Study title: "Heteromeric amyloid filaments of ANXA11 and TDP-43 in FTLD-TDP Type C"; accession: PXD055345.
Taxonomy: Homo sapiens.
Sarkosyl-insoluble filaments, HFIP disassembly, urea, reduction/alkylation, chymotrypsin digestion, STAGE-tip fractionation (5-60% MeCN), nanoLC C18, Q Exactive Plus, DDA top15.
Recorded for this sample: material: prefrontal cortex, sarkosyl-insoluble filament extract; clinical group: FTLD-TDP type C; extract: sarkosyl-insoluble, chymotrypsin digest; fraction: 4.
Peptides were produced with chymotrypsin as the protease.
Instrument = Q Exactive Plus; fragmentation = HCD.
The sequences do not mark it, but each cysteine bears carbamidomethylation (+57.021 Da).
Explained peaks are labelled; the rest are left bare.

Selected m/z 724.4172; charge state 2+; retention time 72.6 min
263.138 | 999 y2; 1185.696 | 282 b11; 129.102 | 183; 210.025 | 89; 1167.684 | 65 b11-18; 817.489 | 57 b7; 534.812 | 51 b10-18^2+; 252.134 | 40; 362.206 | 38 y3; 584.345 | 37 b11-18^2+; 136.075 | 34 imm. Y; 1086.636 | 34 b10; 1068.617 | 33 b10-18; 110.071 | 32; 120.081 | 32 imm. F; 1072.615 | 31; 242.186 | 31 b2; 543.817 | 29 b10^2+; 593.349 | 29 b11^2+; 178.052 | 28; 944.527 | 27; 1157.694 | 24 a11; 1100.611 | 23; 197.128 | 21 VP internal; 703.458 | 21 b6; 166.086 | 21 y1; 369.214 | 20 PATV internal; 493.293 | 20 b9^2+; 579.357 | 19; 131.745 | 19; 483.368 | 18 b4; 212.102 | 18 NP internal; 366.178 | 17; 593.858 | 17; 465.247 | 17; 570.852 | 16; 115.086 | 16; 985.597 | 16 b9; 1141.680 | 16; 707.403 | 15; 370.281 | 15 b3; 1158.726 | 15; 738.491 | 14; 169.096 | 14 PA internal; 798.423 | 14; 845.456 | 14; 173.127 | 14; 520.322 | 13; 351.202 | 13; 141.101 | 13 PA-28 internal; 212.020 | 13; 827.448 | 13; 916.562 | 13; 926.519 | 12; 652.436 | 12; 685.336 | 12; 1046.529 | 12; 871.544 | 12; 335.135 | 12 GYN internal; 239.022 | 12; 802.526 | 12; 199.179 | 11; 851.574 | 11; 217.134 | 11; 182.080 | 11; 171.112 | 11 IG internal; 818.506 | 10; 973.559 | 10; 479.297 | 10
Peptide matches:
#1 IKKIGYNPATVPF (0.99)
PTMs: none
Theoretical neutral mass: 1446.8235 Da
Precursor mass error: -2.5 ppm
Matched intensity: 69%
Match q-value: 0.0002
Protein match: Elongation factor 1-alpha 2 (EEF1A2, Q05639)
Observed mass: 1446.820 Da
Order taken from the database: I1-K2, G5-Y6, P8-A9